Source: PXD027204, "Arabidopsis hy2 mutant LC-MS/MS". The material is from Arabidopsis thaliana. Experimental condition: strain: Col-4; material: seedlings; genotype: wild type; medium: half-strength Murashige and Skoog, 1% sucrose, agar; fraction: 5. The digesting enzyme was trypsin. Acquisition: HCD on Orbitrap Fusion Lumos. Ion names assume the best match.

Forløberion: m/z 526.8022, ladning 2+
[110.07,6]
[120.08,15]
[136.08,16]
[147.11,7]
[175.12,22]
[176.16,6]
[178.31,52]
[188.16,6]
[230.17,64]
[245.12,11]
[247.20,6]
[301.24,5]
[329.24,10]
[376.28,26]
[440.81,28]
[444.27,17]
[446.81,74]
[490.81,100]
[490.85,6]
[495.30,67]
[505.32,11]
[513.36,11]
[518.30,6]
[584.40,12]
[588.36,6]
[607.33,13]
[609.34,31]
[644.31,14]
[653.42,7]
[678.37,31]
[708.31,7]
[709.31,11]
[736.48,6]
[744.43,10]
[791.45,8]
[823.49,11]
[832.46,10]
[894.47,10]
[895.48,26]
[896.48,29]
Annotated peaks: {"175.12": "y1 +R", "609.34": "y5", "329.24": "b1 +(tmt)-V", "444.27": "b2 +D", "607.33": "b3 +Y", "678.37": "b4 +A", "791.45": "b5 +I", "245.12": "y2-NH3", "301.24": "a1", "136.08": "imm. Y", "230.17": "cleaved tag"}
Best candidate: (tmt)-VDYAISR
ID confidence: 99%
Modified residues: a TMT 6/10/11-plex tag on the N-terminus
Formula: C44[13C]4H78N11[15N]O14
Calculated mass: 1051.5865 Da
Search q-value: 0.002
Neutral mass: 1051.590 Da
Order not shown by the fragments: none